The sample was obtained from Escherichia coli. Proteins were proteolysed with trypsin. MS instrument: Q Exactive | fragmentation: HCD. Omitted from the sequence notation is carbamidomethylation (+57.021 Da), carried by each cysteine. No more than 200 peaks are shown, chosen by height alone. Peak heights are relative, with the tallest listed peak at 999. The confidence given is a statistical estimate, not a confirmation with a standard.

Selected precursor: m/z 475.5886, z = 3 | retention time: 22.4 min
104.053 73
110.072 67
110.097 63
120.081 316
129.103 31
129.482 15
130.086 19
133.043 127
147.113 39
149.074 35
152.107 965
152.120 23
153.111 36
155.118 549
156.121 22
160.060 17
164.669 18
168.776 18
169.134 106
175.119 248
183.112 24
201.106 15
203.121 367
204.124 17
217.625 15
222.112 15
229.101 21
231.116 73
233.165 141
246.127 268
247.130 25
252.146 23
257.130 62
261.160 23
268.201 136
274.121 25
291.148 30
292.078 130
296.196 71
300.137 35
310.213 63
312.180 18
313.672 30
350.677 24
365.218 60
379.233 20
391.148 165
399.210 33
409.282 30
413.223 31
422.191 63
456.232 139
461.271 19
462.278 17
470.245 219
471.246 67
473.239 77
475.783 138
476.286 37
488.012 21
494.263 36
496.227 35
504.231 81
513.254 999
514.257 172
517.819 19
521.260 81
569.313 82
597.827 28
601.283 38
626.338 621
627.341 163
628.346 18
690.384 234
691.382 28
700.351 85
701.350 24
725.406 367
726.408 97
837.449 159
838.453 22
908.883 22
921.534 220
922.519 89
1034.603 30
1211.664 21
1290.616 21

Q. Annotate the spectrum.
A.
175.12 → y1
312.18 → y2
399.21 → y3
456.23 → y4
513.25 → y5
257.13 → y5++
626.34 → y6
313.67 → y6++
725.41 → y7
921.53 → y8
461.27 → y8++
1034.60 → y9
597.83 → y10++
231.12 → b2
391.15 → b3
504.23 → b4
700.35 → b5
350.68 → b5++
496.23 → y5-NH3
203.12 → a2
246.13 → int(CI-CO)
268.20 → int(K(+68.03)V-CO)
274.12 → int(CI)
292.08 → int(MC)
296.20 → int(K(+68.03)V)
310.21 → int(IK(+68.03))
409.28 → int(IK(+68.03)V)
470.25 → int(CIK(+68.03))
569.31 → int(CIK(+68.03)V)
601.28 → int(MCIK(+68.03))
104.05 → immonium M
110.07 → immonium H
133.04 → immonium C(cam)
204.12 → a2 iso1
247.13 → int(CI-CO) iso1
471.25 → int(CIK(+68.03)) iso1
514.26 → y5 iso1
627.34 → y6 iso1
628.35 → y6 iso2
701.35 → b5 iso1
726.41 → y7 iso1

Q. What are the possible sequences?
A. VMCIK(+68.03)VLGGSHR
Probability: 0.99

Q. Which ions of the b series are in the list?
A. b2, b3, b4 and b5.